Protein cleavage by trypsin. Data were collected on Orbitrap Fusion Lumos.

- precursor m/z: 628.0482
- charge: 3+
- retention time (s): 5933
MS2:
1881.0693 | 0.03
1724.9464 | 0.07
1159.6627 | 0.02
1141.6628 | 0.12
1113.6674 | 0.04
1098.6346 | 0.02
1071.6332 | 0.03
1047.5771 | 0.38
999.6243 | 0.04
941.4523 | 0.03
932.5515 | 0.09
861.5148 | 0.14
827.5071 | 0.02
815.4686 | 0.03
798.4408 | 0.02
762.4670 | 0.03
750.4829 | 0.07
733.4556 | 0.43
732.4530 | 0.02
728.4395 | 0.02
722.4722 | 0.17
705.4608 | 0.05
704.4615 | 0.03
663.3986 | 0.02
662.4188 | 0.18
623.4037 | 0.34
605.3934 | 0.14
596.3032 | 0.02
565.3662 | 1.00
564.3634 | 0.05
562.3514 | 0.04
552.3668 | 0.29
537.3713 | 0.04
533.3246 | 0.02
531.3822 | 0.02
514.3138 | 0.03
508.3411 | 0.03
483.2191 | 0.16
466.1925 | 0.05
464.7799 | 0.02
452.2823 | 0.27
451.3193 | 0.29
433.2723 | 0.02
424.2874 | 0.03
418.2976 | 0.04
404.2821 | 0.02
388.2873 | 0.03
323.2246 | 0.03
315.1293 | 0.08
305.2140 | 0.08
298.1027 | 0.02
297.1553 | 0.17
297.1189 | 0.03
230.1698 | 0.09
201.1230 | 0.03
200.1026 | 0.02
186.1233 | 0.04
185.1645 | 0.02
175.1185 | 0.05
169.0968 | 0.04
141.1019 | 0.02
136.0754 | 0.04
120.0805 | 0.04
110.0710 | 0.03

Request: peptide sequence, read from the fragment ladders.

Converting the precursor at m/z 628.0482 (3+) to neutral mass gives 1881.123 Da.

y series, reading in from the C-terminus, initial value water plus a proton (19.018):
y1 451.3193: +432.3015 = K(+304.21)
y2 552.3668: +101.0475 = T
y3 623.4037: +71.0369 = A
y4 722.4722: +99.0685 = V
The whole peptide (MH+) lies 1159.66 above the last y ion, matching residues left unassigned

b ions, from the N-terminus, starting at a proton (1.007):
b1 452.2823: +451.2750 = F with the terminal +304.21
b2 565.3662: +113.0839 = L/I
b3 662.4188: +97.0526 = P
b4 733.4556: +71.0368 = A
b5 861.5148: +128.0592 = Q
b6 932.5515: +71.0367 = A
b7 1047.5771: +115.0256 = D

The complement of y 722.4722 lies 113.09 from b 1047.5771: L/I

Record: peptide (+304.21)-FLPAQADIVATK(+304.21), matched; mass 1881.122 Da, calculated. The ladders do not distinguish L from I.

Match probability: 0.99
Peak labels: {"imm(F)": 120.0805, "int. PA-CO": 141.1019, "int. PA": 169.0968, "int. AQ": 200.1026, "int. PAQ": 297.1553, "intact tag": 305.2140, "int. QAD": 315.1293, "a1": 424.2874, "y1": 451.3193, "b1": 452.2823, "int. PAQAD": 483.2191, "a2": 537.3713, "y2": 552.3668, "b2": 565.3662, "int. PAQADI": 596.3032, "y3-H2O": 605.3934, "y3": 623.4037, "b3": 662.4188, "y4-H2O": 704.4615, "a4": 705.4608, "y4": 722.4722, "b4": 733.4556, "b5": 861.5148, "b6": 932.5515, "b7": 1047.5771}